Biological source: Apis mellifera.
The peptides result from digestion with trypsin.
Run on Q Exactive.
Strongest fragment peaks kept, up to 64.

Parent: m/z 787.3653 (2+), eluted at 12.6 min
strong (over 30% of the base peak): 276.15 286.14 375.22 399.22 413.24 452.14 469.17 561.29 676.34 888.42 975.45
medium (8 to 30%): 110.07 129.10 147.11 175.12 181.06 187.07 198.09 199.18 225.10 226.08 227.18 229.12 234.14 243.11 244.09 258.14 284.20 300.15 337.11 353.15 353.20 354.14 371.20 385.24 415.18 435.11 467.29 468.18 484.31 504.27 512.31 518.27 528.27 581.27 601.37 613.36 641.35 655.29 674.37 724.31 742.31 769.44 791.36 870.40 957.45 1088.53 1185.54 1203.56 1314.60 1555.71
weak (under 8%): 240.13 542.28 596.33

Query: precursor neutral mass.
1572.716 Da [(m/z − 1.00728) × 2].

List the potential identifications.
#1 QNQDISPDGTFHSK, very strong, 99%

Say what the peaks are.
- y1, 147.11
- y2, 234.14
- y3, 371.20
- y4, 518.27
- y6, 676.34
- y7, 791.36
- y8, 888.42
- y9, 975.45
- y10, 1088.53
- y11, 1203.56
- b2, 243.11
- y1-H2O, 129.10
- y3-H2O, 353.20
- y8-H2O, 870.40
- y9-H2O, 957.45
- y12-NH3, 1314.60
- b2-H2O, 225.10
- b2-NH3, 226.08
- b3-H2O, 353.15
- b3-NH3, 354.14
- b4-H2O, 468.18
- b4-NH3, 469.17
- b5-H2O, 581.27
- DI internal, 229.12
- QD internal, 244.09
- PDGTFH internal, 655.29
- Imm-H, 110.07